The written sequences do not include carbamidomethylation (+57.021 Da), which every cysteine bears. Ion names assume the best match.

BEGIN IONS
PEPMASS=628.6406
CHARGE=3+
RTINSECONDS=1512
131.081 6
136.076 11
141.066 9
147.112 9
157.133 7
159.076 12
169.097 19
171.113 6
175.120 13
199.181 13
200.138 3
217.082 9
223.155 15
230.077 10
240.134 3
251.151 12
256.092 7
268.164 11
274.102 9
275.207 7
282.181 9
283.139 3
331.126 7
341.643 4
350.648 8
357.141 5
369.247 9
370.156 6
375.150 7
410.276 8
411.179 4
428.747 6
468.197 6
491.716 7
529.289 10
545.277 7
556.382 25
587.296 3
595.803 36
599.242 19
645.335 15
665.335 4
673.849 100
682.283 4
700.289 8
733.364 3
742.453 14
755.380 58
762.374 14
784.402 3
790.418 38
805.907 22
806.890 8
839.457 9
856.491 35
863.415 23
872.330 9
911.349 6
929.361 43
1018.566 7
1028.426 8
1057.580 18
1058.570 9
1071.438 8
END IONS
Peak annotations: 147.11 (y1 +K), 275.21 (y2 +K), 556.38 (y5 +PAL), 742.45 (y7 +DA), 856.49 (y8 +N), 428.75 (y8^2+), 251.15 (b2 +HI), 411.18 (b3 +C), 468.20 (b4 +G), 599.24 (b5 +M), 700.29 (b6 +T), 350.65 (b6^2+), 872.33 (b8 +GD), 929.36 (b9 +G), 1028.43 (b10 +V), 839.46 (y8-NH3), 682.28 (b6-H2O), 341.64 (b6-H2O^2+), 370.16 (b7-H2O^2+), 911.35 (b9-H2O), 223.16 (a2), 230.08 (internal GDG), 240.13 (internal APA), 256.09 (internal TGD-H2O), 274.10 (internal TGD), 282.18 (internal PAL), 331.13 (internal TGDG), 410.28 (internal PALK)
Shortlist:
- HICGMTGDGVNDAPALKK, probability 99%
Elemental formula: C78H130N24O26S2
Calculated monoisotopic mass: 1882.9030 Da
Explained intensity: 37%
Cleavages seen: 12 of 17
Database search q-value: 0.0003
Neutral mass: 1882.900 Da
Order taken from the database: H1-I2, G7-D8, D12-A13, P14-L16

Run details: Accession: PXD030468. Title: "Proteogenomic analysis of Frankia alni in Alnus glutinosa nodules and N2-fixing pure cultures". The sample: organism: Frankia alni; strain: ACN14a. Protease for the digest: trypsin. Spectrometer: Q Exactive HF.